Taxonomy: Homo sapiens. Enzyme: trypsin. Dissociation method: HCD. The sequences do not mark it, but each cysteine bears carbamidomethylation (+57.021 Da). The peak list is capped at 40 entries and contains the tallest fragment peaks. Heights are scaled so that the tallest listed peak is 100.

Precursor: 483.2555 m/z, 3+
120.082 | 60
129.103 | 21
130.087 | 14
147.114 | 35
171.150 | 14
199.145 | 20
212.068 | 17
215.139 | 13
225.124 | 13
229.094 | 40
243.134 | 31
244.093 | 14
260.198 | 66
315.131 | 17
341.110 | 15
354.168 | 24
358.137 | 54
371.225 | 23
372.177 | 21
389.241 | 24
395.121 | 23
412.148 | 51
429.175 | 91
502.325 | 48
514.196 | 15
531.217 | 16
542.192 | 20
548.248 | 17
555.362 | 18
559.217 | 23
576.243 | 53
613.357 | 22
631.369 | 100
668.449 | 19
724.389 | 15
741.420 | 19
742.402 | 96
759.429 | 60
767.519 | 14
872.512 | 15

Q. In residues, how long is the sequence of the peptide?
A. The peptide has 12 residues.

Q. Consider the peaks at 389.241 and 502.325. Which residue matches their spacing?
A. For a gap of 113.084, the match is leucine or isoleucine (L/I), with residue mass 113.084.

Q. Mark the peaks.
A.
147.114: y1+ +K
260.198: y2+ +L
389.241: y3+ +E
502.325: y4+ +L
631.369: y5+ +E
759.429: y6+ +Q
872.512: y7+ +L
229.094: b2+ +NN
358.137: b3+ +E
429.175: b4+ +A
576.243: b5+ +F
129.103: y1-H2O+
130.087: y1-NH3+
613.357: y5-H2O+
741.420: y6-H2O+
742.402: y6-NH3+
212.068: b2-NH3+
341.110: b3-NH3+
412.148: b4-NH3+
559.217: b5-NH3+
548.248: a5+
215.139: int(EL-CO)
225.124: int(EL-H2O)
243.134: int(EL)
244.093: int(NE)
315.131: int(NEA)
354.168: int(ELE-H2O)
372.177: int(ELE)
120.082: F immonium

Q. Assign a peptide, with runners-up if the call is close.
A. NNEAFLQELELK, probability 99%

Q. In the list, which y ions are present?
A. y1, y2, y3, y4, y5, y6 and y7.

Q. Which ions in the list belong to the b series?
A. b2, b3, b4 and b5.

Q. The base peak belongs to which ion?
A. m/z 631.369 represents y5+, namely the last 5 residues (ELELK), charge 1+.